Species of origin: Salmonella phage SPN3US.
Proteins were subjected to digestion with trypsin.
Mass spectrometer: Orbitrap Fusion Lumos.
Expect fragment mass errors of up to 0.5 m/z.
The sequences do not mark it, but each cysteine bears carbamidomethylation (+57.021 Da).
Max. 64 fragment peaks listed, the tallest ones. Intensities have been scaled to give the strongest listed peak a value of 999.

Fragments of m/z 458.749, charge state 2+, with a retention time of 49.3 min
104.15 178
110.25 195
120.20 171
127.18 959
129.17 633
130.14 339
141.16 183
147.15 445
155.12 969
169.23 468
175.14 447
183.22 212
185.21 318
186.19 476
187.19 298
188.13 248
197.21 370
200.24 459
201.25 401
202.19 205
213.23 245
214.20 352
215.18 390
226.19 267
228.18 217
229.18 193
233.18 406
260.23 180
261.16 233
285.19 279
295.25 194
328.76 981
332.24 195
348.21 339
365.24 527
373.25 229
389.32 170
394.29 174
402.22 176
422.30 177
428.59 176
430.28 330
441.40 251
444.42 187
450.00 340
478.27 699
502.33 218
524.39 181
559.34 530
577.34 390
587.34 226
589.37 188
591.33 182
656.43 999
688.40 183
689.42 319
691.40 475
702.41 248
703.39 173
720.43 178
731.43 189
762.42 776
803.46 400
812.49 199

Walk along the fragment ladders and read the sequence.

A precursor at m/z 458.749 with charge 2+ means a neutral mass of 915.483 Da.

y series, C-terminal residue first, counted from water plus a proton (19.018):
y1 147.15: +128.13 = K/Q
y(n) 365.24: +218.09 = a gap that may be A + F, or A + M(+15.99), or M + S (this step gives no order)
y(n) 478.27: +113.03 = L/I
y(n) 577.34: +99.07 = V
y(n) 691.40: +114.06 = N
y(n) 762.42: +71.02 = A
Last y -> MH+ (whole peptide): 154.07 = a gap that may be G + P (this step gives no order)

The b series goes from the N-terminus, and its starting value is a proton (1.007):
b2 155.12: +154.11 = a gap that may be G + P (this step gives no order)
b3 226.19: +71.07 = A

Together the steps give <gap 154.11>ANVL<gap 218.09>(K/Q), with each open stretch written as its mass. Each L may be isoleucine.

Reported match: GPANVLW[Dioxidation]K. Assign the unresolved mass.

154.11: GP, 154.074 by calculation
218.09: W[Dioxidation], 218.069 by calculation
Peptide mass: 915.481 Da (calculated).

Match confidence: strong, 90%
Peak identities: 127.18 a2, 147.15 y1, 155.12 b2, 226.19 b3, 365.24 y2, 422.30 b5-NH3, 430.28 y7²⁺, 450.00 prec-H2O²⁺, 478.27 y3, 577.34 y4, 691.40 y5, 762.42 y6